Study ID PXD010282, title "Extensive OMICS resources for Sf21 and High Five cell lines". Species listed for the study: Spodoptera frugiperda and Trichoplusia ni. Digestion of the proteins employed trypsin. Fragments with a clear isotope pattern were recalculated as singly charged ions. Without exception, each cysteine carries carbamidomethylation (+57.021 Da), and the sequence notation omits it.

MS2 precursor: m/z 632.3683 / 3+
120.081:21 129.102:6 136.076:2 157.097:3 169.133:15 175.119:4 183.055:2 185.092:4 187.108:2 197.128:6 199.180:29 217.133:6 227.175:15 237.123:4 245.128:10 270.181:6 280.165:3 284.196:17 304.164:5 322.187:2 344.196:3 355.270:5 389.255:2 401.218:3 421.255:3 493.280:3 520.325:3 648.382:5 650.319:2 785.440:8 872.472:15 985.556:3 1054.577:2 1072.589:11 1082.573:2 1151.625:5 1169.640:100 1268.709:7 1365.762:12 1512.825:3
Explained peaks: 175.119: y1 +R | 322.187: y2 +F | 421.255: y3 +V | 520.325: y4 +V | 648.382: y5 +Q | 785.440: y6 +H | 872.472: y7 +S | 985.556: y8 +I | 493.280: y8 2+ | 1072.589: y9 +S | 1169.640: y10 +P | 1268.709: y11 +V | 1365.762: y12 +P | 1512.825: y13 +F | 227.175: b2 +IL | 284.196: b3 +G | 1054.577: y9-H2O | 1151.625: y10-H2O | 199.180: a2 | 129.102: GV-CO internal | 157.097: GV internal | 169.133: PV-CO internal | 185.092: PS internal | 197.128: PV internal | 217.133: FP-CO internal | 245.128: FP internal | 270.181: LGV internal | 304.164: GVF internal | 344.196: VFP internal | 401.218: GVFP internal | 120.081: imm. F
Matches:
1. ILGVFPVPSISHQVVFR - 0.99
Chemical formula: C91H143N23O21
Theoretical neutral mass: 1894.0829 Da
Backbone bonds with an ion: 15 of 16
Observed mass: 1894.083 Da
Stretches of unproven order: none